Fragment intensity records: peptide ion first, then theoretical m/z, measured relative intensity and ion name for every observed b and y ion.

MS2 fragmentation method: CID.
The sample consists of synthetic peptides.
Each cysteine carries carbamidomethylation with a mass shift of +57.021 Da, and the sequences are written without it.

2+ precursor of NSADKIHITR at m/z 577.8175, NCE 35
175.119, 14 y1
202.082, 8 b2
258.624, 4 b5++
273.119, 14 b3
276.167, 20 y2
315.166, 2 b6++
320.200, 4 y5++
383.696, 3 b7++
384.248, 17 y6++
388.146, 17 b4
389.251, 26 y3
440.238, 11 b8++
477.280, 49 y8++
516.241, 15 b5
520.796, 43 y9++
526.310, 100 y4
629.325, 20 b6
639.394, 58 y5
766.384, 10 b7
767.489, 29 y6
879.468, 9 b8
882.516, 33 y7
953.553, 10 y8
980.516, 17 b9

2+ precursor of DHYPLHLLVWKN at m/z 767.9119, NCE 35
253.093, 19 b2
261.156, 5 y2
382.180, 1 b6++
416.156, 35 b3
438.722, 2 b7++
447.235, 15 y3
455.269, 1 y7++
495.264, 3 b8++
513.209, 1 b4
544.798, 5 b9++
546.303, 8 y4
560.337, 1 y9++
626.293, 5 b5
637.838, 11 b10++
641.869, 8 y10++
659.388, 7 y5
701.885, 51 b11++
710.398, 100 y11++
763.352, 1 b6
772.472, 2 y6
876.436, 8 b7
909.531, 6 y7
989.520, 17 b8
1022.615, 5 y8
1088.589, 42 b9
1119.667, 56 y9
1274.668, 17 b10
1282.731, 13 y10
1402.763, 1 b11
1419.790, 1 y11

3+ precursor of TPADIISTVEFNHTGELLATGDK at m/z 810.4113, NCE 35
246.127, 1 y5++
262.140, 1 y2
270.145, 3 b3
319.161, 2 y3
359.211, 1 y7++
385.172, 14 b4
420.209, 5 y4
452.243, 2 y9++
491.246, 5 y5
498.256, 14 b5
571.296, 4 y11++
604.330, 3 y6
611.340, 12 b6
628.318, 3 y12++
698.372, 2 b7
701.852, 10 y13++
717.414, 4 y7
766.373, 14 y14++
799.420, 7 b8
815.907, 3 y15++
846.457, 2 y8
866.431, 23 y16++
898.488, 2 b9
903.478, 17 y9
909.947, 100 y17++
913.452, 3 b17++
969.994, 2 b18++
1004.526, 16 y10
1005.513, 9 b19++
1027.531, 2 b10
1084.547, 1 b21++
1116.063, 55 y21++
1141.585, 6 y11
1142.061, 6 b22++
1174.599, 1 b11
1255.628, 4 y12
1288.642, 1 b12
1402.696, 3 y13
1425.701, 1 b13
1526.749, 1 b14
1531.739, 2 y14
1630.807, 1 y15
1731.855, 1 y16
1818.887, 1 y17
1825.897, 1 b17
1938.981, 1 b18

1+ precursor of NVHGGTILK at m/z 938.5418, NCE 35
351.178, 4 b3
373.281, 1 y3
408.199, 4 b4
465.220, 7 b5
474.329, 3 y4
531.350, 13 y5
566.268, 25 b6
588.372, 45 y6
679.352, 61 b7
725.430, 57 y7
792.436, 100 b8
824.499, 7 y8

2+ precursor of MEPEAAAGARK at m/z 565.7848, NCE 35
251.658, 1 y5++
261.090, 4 b2
287.177, 1 y6++
303.214, 1 y2
322.696, 1 y7++
358.143, 1 b3
374.251, 1 y3
387.217, 1 y8++
431.272, 5 y4
435.743, 100 y9++
487.186, 1 b4
492.732, 1 b10++
500.265, 2 y10++
502.310, 6 y5
558.223, 1 b5
573.347, 5 y6
629.260, 2 b6
644.384, 10 y7
700.297, 1 b7
757.319, 1 b8
773.426, 2 y8
828.356, 1 b9
870.479, 19 y9
984.457, 1 b10
999.522, 1 y10

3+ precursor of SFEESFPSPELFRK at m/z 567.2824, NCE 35
235.108, 8 b2
282.187, 1 y4++
303.214, 1 y2
364.150, 3 b3
395.235, 1 y6++
438.751, 1 y7++
450.282, 1 y3
487.277, 13 y8++
493.193, 4 b4
560.811, 10 y9++
563.366, 1 y4
580.225, 1 b5
604.327, 11 y10++
668.848, 27 y11++
692.409, 1 y5
727.293, 3 b6
733.370, 100 y12++
777.367, 1 b13++
789.462, 1 y6
806.904, 1 y13++
824.346, 1 b7
876.494, 1 y7
911.378, 1 b8
973.547, 1 y8
1207.647, 1 y10
1250.558, 1 b11

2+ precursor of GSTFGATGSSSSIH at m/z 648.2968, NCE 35
246.108, 1 b3
269.161, 2 y2
356.193, 11 y3
388.183, 1 y8++
393.177, 6 b4
423.701, 1 y9++
443.225, 22 y4
450.198, 5 b5
452.212, 1 y10++
521.235, 15 b6
525.746, 25 y11++
530.257, 29 y5
576.270, 22 y12++
617.289, 37 y6
622.283, 23 b7
674.310, 100 y7
679.305, 7 b8
766.337, 10 b9
775.358, 83 y8
846.395, 24 y9
853.369, 10 b10
903.417, 69 y10
940.401, 7 b11
1027.433, 1 b12
1050.485, 11 y11
1140.517, 4 b13
1151.533, 1 y12

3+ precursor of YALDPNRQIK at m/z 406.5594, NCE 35
147.113, 1 y1
235.108, 12 b2
260.197, 1 y2
329.703, 1 y5++
348.192, 1 b3
378.230, 61 y6++
388.255, 3 y3
435.743, 5 y7++
463.219, 11 b4
479.741, 1 b8++
492.285, 100 y8++
527.804, 21 y9++
536.283, 1 b9++
544.357, 2 y4
560.271, 1 b5
658.399, 1 y5
674.314, 1 b6
755.452, 1 y6
830.416, 1 b7
870.479, 1 y7
958.474, 1 b8

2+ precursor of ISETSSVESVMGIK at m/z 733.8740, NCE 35
260.197, 2 y2
317.218, 18 y3
330.166, 3 b3
382.205, 2 y7++
431.214, 17 b4
448.259, 26 y4
475.255, 3 y9++
518.246, 7 b5
547.327, 14 y5
569.295, 13 y11++
605.278, 6 b6
633.816, 19 y12++
634.359, 71 y6
677.332, 13 y13++
704.346, 19 b7
763.402, 100 y7
833.389, 12 b8
862.470, 40 y8
920.421, 3 b9
949.502, 62 y9
1019.489, 9 b10
1036.534, 55 y10
1137.582, 34 y11
1150.530, 8 b11
1207.551, 6 b12
1266.625, 16 y12
1320.635, 17 b13
1353.657, 6 y13

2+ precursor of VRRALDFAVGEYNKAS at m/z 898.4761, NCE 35
256.177, 1 b2
305.182, 1 y3
412.278, 3 b3
419.225, 2 y4
434.214, 1 y8++
465.269, 2 b8++
483.315, 1 b4
543.267, 2 y10++
543.314, 2 b10++
582.288, 6 y5
596.399, 5 b5
607.836, 10 b11++
657.322, 1 y12++
689.367, 1 b12++
711.331, 68 y6
711.426, 68 b6
746.389, 14 b13++
768.352, 7 y7
770.891, 2 y14++
810.436, 36 b14++
845.955, 33 b15++
848.942, 5 y15++
858.494, 7 b7
867.421, 48 y8
929.532, 2 b8
938.458, 3 y9
1028.600, 5 b9
1085.526, 100 y10
1085.621, 100 b10
1200.553, 4 y11
1214.664, 9 b11
1313.637, 1 y12
1377.727, 2 b12
1384.674, 2 y13
1491.770, 1 b13
1540.775, 4 y14

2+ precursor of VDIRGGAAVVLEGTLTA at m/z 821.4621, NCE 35
304.187, 2 y3
328.187, 3 b3
405.234, 2 y4
420.240, 1 b9++
462.256, 5 y5
469.775, 2 b10++
484.288, 8 b4
526.317, 6 b11++
541.309, 4 b5
590.838, 7 b12++
591.298, 16 y6
598.331, 5 b6
619.349, 15 b13++
669.872, 23 b14++
704.383, 42 y7
714.414, 10 y15++
726.414, 37 b15++
740.405, 15 b8
776.938, 83 b16++
803.451, 100 y8
839.473, 39 b9
902.519, 8 y9
938.542, 34 b10
973.556, 4 y10
1044.594, 3 y11
1051.626, 26 b11
1101.615, 2 y12
1158.636, 5 y13
1180.668, 25 b12
1237.690, 7 b13
1314.738, 2 y14
1338.738, 11 b14
1427.822, 1 y15
1451.822, 5 b15
1542.849, 1 y16

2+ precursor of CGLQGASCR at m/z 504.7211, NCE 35
175.119, 10 y1
218.059, 14 b2
247.113, 1 y4++
275.624, 1 y5++
331.143, 66 b3
335.150, 11 y2
339.653, 8 y6++
396.195, 11 y7++
422.182, 38 y3
459.202, 44 b4
493.219, 44 y4
516.224, 7 b5
550.240, 100 y5
587.261, 10 b6
674.293, 4 b7
678.299, 54 y6
791.383, 11 y7
834.323, 7 b8
848.404, 1 y8